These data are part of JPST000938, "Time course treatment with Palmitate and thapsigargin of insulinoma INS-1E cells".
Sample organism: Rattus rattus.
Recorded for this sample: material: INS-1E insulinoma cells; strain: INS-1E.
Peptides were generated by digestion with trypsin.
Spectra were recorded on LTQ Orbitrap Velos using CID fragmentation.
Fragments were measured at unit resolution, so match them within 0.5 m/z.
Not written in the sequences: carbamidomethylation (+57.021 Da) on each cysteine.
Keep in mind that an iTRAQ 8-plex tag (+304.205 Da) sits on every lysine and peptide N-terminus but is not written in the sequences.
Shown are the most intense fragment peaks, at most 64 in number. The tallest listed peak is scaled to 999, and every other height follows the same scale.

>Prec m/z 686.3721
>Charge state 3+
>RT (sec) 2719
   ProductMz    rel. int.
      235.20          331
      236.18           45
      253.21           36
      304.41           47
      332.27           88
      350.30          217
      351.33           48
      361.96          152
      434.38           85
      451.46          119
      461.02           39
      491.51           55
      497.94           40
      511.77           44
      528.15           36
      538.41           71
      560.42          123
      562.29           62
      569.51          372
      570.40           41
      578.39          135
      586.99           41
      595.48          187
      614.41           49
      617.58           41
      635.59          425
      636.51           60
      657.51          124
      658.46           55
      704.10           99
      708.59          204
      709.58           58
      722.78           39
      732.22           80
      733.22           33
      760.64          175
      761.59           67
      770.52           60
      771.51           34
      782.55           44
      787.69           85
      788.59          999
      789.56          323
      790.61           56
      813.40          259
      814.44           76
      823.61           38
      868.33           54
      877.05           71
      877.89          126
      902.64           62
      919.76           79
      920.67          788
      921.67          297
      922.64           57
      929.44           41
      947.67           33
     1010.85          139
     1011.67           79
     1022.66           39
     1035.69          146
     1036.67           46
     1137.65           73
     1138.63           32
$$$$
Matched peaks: 451.46 = y1+ +K; 538.41 = y2+ +S; 595.48 = y3+ +G; 708.59 = y4+ +L; 823.61 = y5+ +D; 920.67 = y6+ +P; 1035.69 = y7+ +D; 586.99 = y8++ +H; 635.59 = y9++ +P; 434.38 = b1+ +E; 491.51 = b2+ +G; 578.39 = b3+ +S; 788.59 = b5+ +PI; 1022.66 = b7+ +PH; 1137.65 = b8+ +D; 569.51 = b8++; 760.64 = b12++; 902.64 = y6-H2O+; 657.51 = b4-H2O+; 770.52 = b5-H2O+; 560.42 = b3-H2O+ or b8-H2O++; 658.46 = b4-H2O+ isotope; 709.58 = y4+ isotope; 771.51 = b5-H2O+ isotope; 789.56 = b5+ isotope; 921.67 = y6+ isotope; 1036.67 = y7+ isotope; 1138.63 = b8+ isotope
Possible peptides:
1. EGSPIPHDPDLGSK (confidence 99%)
Mods: only the fixed ones
Molecular formula: C76[13C]14H145N23[15N]2O29
Calculated monoisotopic mass: 2056.1050 Da
Error: -5.1 ppm
Backbone bonds with an ion: 12 of 13
Order not shown by the fragments: P4-I5